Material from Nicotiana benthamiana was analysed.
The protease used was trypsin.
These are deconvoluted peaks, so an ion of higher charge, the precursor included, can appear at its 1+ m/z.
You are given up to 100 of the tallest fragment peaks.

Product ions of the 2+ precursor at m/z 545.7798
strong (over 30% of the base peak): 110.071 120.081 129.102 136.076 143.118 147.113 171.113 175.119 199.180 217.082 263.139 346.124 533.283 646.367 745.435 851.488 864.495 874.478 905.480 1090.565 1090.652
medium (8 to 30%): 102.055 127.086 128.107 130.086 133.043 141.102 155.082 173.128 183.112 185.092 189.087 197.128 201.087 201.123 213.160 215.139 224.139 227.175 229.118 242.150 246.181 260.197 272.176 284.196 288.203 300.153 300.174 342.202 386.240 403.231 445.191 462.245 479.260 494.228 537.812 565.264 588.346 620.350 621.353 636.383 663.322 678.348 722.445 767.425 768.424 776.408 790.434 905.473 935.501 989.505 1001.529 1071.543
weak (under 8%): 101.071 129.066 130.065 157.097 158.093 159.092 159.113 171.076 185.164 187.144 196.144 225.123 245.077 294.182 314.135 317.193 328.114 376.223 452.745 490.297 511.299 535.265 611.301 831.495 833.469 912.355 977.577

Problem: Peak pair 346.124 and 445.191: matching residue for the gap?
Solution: Between the peaks lies a gap of 99.067, matching valine (V), for which the residue mass is 99.068.

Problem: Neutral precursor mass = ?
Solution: The calculation (m/z − 1.00728) × 2 returns 1089.545 Da.

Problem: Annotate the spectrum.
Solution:
175.119,y1 +R
462.245,y3 +TW
533.283,y4 +A
646.367,y5 +L
745.435,y6 +V
874.478,y7 +E
989.505,y8 +D
217.082,b2 +TD
346.124,b3 +E
445.191,b4 +V
158.093,y1-NH3
328.114,b3-H2O
611.301,b6-H2O
189.087,a2
284.196,int(VLA)
342.202,int(EVL)
102.055,immonium E
159.092,immonium W

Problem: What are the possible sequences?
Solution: TDEVLATWR 0.99

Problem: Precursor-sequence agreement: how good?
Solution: Theoretical m/z = 545.7800, thus error = -0.4 ppm.

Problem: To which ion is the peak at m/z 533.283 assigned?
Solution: For m/z 533.283, the assignment is y4: the last 4 residues (ATWR), charge 1+.